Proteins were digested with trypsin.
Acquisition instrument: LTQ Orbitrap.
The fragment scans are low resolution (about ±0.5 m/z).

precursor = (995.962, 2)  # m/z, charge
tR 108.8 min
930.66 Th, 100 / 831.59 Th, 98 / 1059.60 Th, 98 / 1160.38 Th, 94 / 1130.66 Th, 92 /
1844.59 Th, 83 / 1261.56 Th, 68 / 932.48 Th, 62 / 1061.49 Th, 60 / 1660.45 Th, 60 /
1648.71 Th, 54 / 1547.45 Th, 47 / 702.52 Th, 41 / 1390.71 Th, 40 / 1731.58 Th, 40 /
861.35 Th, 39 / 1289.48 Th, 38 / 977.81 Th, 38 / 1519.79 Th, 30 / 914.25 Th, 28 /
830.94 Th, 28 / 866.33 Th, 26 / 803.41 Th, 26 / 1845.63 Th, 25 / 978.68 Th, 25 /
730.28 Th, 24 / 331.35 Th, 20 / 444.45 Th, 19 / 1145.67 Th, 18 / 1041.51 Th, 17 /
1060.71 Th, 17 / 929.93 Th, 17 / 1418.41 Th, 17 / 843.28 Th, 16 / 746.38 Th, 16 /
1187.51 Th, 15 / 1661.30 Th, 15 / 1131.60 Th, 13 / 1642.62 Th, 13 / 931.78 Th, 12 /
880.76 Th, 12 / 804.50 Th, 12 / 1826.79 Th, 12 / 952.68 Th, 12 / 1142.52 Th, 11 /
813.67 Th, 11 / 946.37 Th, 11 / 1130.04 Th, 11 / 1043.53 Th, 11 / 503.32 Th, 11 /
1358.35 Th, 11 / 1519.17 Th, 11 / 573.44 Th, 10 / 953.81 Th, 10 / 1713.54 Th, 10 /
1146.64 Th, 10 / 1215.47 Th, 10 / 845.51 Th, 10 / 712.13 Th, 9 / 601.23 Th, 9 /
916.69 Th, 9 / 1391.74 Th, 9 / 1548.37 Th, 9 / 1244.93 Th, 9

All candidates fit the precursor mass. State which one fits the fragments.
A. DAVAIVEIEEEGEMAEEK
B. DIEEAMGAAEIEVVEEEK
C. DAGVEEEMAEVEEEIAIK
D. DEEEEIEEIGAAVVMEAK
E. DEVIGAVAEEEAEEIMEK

C

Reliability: very high, 99%
Fragment ions:
331.35	y3
444.45	y4
573.44	y5
702.52	y6
831.59	y7
930.66	y8
1059.60	y9
1130.66	y10
1261.56	y11
1390.71	y12
1519.79	y13
1648.71	y14
601.23	b6
730.28	b7
861.35	b8
932.48	b9
1061.49	b10
1160.38	b11
1289.48	b12
1418.41	b13
1547.45	b14
1731.58	b16
1844.59	b17
1041.51	y9-H2O
712.13	b7-H2O
843.28	b8-H2O
914.25	b9-H2O
1043.53	b10-H2O
1142.52	b11-H2O
1642.62	b15-H2O
1826.79	b17-H2O
931.78	y8 13C
1060.71	y9 13C
1131.60	y10 13C
1391.74	y12 13C
1548.37	b14 13C
1845.63	b17 13C